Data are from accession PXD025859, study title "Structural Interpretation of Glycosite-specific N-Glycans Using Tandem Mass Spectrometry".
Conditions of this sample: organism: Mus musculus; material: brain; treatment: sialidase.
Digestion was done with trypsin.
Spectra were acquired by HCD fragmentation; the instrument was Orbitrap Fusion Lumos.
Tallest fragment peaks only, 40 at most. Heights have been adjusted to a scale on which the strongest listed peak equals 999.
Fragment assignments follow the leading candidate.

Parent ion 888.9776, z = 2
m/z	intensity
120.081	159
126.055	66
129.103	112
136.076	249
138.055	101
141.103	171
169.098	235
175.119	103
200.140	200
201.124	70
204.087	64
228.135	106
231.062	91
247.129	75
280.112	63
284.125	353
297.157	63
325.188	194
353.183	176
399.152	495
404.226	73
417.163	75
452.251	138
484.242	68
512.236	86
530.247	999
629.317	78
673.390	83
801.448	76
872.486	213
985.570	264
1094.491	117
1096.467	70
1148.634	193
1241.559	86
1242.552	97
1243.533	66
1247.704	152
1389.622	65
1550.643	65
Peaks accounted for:
247.129 → y2+ +DL
530.247 → y5+ +PAD
629.317 → y6+ +V
673.390 → b7+
801.448 → b8+ +Q
872.486 → b9+ +A
985.570 → b10+ +I
1148.634 → b11+ +Y
1247.704 → b12+ +V
512.236 → y5-H2O+
169.098 → b2-NH3+
200.140 → VQ-CO internal
201.124 → SI internal
228.135 → VQ internal
231.062 → DD internal
284.125 → PAD internal
399.152 → PADD internal
136.076 → imm Y
Leading candidate: KGSITSVQAIYVPADDL
P(correct): 0.90
Runners-up: none
Mass error: +5.7 ppm
Intensity explained: 65%
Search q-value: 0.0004
Order taken from the database: K1-V7, P13-D15, D16-L17